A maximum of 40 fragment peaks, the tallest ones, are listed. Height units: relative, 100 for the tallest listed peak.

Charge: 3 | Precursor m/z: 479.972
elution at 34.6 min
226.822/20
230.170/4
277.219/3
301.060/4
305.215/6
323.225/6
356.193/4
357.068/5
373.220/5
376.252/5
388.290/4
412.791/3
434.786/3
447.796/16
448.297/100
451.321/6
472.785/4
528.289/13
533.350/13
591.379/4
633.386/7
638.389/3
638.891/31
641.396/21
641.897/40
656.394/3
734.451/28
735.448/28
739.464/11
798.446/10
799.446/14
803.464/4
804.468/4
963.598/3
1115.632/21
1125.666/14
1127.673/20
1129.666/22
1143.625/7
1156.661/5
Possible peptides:
1. (tmtpro)-AVSAK(tmtpro)PTR (0.90)
Modified residues: a TMTpro tag on the N-terminus and a TMTpro tag on K5
Bond coverage: 4 of 7
Protein match: Uncharacterized protein (Bd3707, Q6MH51)
Position in protein: 121-128
Interpreted peaks: 373.220 y3, 963.598 y6, 376.252 b1, 633.386 b4, 533.350 b5(2+), 356.193 y3-NH3, 305.215 cleaved tag

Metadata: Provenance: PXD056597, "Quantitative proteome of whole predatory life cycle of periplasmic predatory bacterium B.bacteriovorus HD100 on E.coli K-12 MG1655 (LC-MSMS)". Sample organism: Bdellovibrio bacteriovorus HD100. The proteins underwent trypsin digestion. Run on Orbitrap Fusion Lumos.